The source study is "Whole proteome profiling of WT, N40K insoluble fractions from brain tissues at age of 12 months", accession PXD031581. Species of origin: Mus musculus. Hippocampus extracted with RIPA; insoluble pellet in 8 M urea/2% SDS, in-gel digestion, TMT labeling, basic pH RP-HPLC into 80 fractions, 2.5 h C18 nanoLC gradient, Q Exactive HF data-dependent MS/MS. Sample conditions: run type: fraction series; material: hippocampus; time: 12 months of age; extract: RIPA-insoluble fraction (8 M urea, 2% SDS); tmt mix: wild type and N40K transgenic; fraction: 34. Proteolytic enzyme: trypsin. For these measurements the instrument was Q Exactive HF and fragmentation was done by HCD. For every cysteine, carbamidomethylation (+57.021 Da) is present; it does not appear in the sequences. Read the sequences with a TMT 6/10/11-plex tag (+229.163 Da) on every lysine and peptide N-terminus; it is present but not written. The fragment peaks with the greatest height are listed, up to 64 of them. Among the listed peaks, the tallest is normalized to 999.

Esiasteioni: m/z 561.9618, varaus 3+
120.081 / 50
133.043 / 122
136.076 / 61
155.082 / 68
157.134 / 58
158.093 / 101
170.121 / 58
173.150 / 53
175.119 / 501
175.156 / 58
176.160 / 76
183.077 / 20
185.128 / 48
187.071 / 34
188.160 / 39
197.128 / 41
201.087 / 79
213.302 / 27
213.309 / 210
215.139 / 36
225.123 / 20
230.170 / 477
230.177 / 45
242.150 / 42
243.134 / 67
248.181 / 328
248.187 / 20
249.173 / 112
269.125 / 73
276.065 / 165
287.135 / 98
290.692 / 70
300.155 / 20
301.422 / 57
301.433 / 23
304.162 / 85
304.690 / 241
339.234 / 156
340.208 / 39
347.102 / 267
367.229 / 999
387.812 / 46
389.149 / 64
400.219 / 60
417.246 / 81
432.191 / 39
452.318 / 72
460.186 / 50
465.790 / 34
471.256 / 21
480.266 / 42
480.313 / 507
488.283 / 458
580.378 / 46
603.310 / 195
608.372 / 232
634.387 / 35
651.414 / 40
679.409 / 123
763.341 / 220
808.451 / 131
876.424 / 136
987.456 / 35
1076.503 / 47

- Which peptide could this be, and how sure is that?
  1) HLQAELCDALER | 99%

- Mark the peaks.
    367.229 b1
  480.313 b2
  175.119 y1
  230.170 whole tag
  488.283 y4
  347.102 internal CDA
  304.690 b3^2
  608.372 b3
  763.341 y6
  603.310 y5
  276.065 internal CD
  339.234 a1
  876.424 y7
  808.451 b5
  679.409 b4
  133.043 imm C(cam)
  158.093 y1-17
  287.135 y2-17
  304.162 y2
  417.246 y3
  201.087 internal AE
  452.318 a2
  243.134 internal EL
  389.149 internal LCD
  400.219 y3-17
  157.134 internal AL-28
  460.186 internal LCDA
  185.128 internal AL
  1076.503 y9
  580.378 a3
  242.150 internal LQ
  651.414 a4
  340.208 b4^2
  215.139 internal EL-28
  987.456 y8-18
  187.071 internal DA
  471.256 y4-17
  300.155 internal DAL
  225.123 internal EL-18
  183.077 internal AE-18

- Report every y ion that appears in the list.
  y1, y2, y3, y4, y5, y6, y7 and y9.

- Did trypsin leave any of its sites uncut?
  It has none.